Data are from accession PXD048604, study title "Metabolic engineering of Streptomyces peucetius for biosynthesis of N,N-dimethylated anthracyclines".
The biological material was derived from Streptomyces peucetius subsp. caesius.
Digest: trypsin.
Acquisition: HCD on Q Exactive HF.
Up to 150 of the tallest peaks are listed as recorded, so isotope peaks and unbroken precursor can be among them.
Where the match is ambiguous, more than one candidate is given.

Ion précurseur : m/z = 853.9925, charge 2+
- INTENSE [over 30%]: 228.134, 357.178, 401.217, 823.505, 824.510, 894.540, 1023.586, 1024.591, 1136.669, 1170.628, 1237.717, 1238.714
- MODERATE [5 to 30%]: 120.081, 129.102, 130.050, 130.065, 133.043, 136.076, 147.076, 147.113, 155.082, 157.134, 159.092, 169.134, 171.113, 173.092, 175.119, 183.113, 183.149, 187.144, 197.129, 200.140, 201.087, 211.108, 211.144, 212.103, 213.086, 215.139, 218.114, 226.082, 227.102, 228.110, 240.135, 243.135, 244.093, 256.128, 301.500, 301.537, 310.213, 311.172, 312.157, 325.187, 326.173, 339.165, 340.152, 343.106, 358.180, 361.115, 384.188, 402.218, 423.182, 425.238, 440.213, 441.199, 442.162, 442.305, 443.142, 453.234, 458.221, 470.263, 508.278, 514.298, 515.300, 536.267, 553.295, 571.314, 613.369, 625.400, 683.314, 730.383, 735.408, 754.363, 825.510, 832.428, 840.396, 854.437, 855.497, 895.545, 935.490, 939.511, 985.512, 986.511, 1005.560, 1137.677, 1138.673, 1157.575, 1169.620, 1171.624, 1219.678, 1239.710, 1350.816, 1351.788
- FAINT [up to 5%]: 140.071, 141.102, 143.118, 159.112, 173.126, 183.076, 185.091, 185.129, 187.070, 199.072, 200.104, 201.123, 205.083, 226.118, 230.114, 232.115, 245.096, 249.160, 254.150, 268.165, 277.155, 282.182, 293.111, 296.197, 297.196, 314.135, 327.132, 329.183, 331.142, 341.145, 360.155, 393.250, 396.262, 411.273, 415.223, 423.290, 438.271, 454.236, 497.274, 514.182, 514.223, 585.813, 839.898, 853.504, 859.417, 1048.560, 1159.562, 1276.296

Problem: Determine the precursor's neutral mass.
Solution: Computed: 1705.970 Da. Method: (m/z − 1.00728) × 2.

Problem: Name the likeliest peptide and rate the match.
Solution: LNELTLEAPLVLPER (secure, 99%)

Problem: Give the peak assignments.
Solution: y1 at 175.119 | y3 at 401.217 | y4 at 514.298 | y5 at 613.369 | y7 at 823.505 | y8 at 894.540 | y9 at 1023.586 | y10 at 1136.669 | y11 at 1237.717 | y12 at 1350.816 | b2 at 228.134 | b3 at 357.178 | b4 at 470.263 | b5 at 571.314 | y3-NH3 at 384.188 | y4-NH3 at 497.274 | b2-NH3 at 211.108 | b3-H2O at 339.165 | b3-NH3 at 340.152 | b4-NH3 at 453.234 | b5-H2O at 553.295 | a2 at 200.140 | a3 at 329.183 | internal EA-CO at 173.092 | internal EA-H2O at 183.076 | internal PL-CO at 183.149 | internal LT-CO at 187.144 | internal LT-H2O at 197.129 | internal EA at 201.087 | internal PL at 211.144 | internal LT at 215.139 | internal NE-H2O at 226.082 | internal PE at 227.102 | internal EL at 243.135 | internal NE at 244.093 | internal APL at 282.182 | internal PLV at 310.213 | internal NE M+1 at 245.096 | b3 M+1 at 358.180 | y3 M+1 at 402.218 | y4 M+1 at 515.300 | y7 M+1 at 824.510 | y7 M+2 at 825.510 | y8 M+1 at 895.545 | y9 M+1 at 1024.591 | y10 M+1 at 1137.677 | y10 M+2 at 1138.673 | y11 M+1 at 1238.714 | y11 M+2 at 1239.710